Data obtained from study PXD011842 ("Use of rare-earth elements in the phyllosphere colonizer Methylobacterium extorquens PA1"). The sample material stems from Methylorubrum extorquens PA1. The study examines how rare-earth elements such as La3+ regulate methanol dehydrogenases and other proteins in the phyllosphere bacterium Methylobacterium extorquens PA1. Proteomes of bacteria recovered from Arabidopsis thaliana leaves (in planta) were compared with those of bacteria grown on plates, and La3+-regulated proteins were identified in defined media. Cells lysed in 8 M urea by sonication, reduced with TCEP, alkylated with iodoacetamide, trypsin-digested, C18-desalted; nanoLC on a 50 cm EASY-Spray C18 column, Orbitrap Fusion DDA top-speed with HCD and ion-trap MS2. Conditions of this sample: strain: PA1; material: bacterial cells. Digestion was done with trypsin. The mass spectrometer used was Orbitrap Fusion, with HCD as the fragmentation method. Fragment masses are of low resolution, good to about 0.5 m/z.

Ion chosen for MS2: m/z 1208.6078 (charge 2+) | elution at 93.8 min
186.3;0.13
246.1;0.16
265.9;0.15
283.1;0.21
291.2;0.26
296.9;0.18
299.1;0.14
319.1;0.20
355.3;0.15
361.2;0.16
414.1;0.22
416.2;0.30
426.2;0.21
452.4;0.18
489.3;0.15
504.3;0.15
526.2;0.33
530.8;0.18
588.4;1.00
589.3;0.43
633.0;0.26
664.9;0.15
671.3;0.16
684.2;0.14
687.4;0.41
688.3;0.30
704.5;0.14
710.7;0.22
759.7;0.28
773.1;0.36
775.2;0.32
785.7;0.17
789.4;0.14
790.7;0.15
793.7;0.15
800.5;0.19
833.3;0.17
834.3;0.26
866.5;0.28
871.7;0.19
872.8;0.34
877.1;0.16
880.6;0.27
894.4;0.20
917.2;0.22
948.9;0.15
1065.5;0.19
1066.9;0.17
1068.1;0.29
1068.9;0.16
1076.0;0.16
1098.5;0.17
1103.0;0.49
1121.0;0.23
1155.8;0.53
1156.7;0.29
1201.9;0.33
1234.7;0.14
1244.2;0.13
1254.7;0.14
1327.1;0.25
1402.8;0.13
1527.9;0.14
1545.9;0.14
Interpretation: (+57.02)-NFGQEAEVTEVGQVLAVGDGIAR
Confidence in the match: 70%
Observed mass: 2415.201 Da
Ion assignments: y2+ 246.1; y4+ 416.2; y6+ 588.4; y7+ 687.4; y9+ 871.7; y11+ 1098.5; y12+ 1155.8; y13+ 1254.7; b2+ 319.1; b4+ 504.3; b5+ 633.0; b6+ 704.5; b7+ 833.3; b14+ 1545.9; a2+ 291.2; y6+ isotope 589.3; y12+ isotope 1156.7